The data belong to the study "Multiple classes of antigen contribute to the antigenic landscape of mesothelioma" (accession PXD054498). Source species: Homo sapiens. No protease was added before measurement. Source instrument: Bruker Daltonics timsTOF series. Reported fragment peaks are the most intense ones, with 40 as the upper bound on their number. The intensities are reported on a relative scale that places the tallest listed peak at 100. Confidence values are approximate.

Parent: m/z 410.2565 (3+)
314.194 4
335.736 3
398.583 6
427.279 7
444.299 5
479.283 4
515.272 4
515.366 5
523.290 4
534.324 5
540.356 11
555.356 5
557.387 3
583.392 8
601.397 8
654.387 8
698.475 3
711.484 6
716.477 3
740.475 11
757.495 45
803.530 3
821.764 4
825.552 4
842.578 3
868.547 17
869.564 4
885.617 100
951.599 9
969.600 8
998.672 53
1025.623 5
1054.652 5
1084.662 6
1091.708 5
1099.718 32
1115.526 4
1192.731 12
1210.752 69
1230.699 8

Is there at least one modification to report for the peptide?
None.

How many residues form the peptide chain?
Length: 10 residues.

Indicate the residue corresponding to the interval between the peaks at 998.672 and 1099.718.
They sit 101.046 apart, and that matches threonine (T) (residue mass 101.048).

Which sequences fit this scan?
1. ETIKSLLIRR [99%]

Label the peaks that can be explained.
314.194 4 ?
335.736 3 y5 2+
398.583 6 ?
427.279 7 ?
444.299 5 y3
479.283 4 ?
515.272 4 ?
515.366 5 ?
523.290 4 ?
534.324 5 ?
540.356 11 y4-NH3
555.356 5 ?
557.387 3 y4
583.392 8 ?
601.397 8 ?
654.387 8 ?
698.475 3 ?
711.484 6 ?
716.477 3 ?
740.475 11 y6-NH3
757.495 45 y6
803.530 3 ?
821.764 4 ?
825.552 4 ?
842.578 3 ?
868.547 17 ?
869.564 4 ?
885.617 100 ?
951.599 9 ?
969.600 8 ?
998.672 53 y8
1025.623 5 ?
1054.652 5 b9
1084.662 6 ?
1091.708 5 ?
1099.718 32 y9
1115.526 4 ?
1192.731 12 ?
1210.752 69 ?
1230.699 8 ?